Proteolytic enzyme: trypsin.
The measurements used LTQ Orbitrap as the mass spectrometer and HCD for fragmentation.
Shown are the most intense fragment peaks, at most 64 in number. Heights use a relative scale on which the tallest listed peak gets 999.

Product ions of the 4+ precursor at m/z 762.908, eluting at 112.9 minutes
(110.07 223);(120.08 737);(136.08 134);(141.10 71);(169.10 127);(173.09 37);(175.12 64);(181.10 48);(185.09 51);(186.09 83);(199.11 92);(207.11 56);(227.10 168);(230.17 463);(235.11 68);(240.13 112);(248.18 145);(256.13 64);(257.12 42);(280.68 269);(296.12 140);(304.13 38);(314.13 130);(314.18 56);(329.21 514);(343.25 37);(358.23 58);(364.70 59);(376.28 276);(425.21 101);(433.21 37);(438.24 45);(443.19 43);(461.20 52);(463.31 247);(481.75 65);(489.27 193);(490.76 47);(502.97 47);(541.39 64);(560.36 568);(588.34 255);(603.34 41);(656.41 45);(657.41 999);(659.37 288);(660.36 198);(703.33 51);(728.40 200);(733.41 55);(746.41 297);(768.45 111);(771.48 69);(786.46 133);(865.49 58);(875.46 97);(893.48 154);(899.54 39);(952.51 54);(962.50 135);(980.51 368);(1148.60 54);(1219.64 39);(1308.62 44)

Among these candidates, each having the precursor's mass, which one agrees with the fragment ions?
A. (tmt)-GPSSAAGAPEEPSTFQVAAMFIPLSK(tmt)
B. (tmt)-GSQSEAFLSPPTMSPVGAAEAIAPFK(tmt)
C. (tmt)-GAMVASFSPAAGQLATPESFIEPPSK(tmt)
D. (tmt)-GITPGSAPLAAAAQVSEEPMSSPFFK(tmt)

(C)

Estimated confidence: very high, 99%
Fragment annotation:
- y1, 376.28
- y2, 463.31
- y3, 560.36
- y3^2, 280.68
- y4, 657.41
- y4^2, 329.21
- y5, 786.46
- y6, 899.54
- b2, 358.23
- b3, 489.27
- b4, 588.34
- b5, 659.37
- b6, 746.41
- b7, 893.48
- b8, 980.51
- b10, 1148.60
- b11, 1219.64
- y5-H2O, 768.45
- b6-H2O, 728.40
- b7-H2O, 875.46
- b8-H2O, 962.50
- a8, 952.51
- internal PA-CO, 141.10
- internal PA, 169.10
- internal AT, 173.09
- internal TP-H2O, 181.10
- internal SP, 185.09
- internal GQ, 186.09
- internal TP, 199.11
- internal SF-CO, 207.11
- internal PE, 227.10
- internal SF, 235.11
- internal PAA, 240.13
- internal SPA, 256.13
- internal AGQ, 257.12
- internal PES-H2O, 296.12
- internal PES, 314.13
- internal PAAGQ, 425.21
- internal PESF, 461.20
- internal PESFIE, 703.33
- F immonium, 120.08
- whole tag, 230.17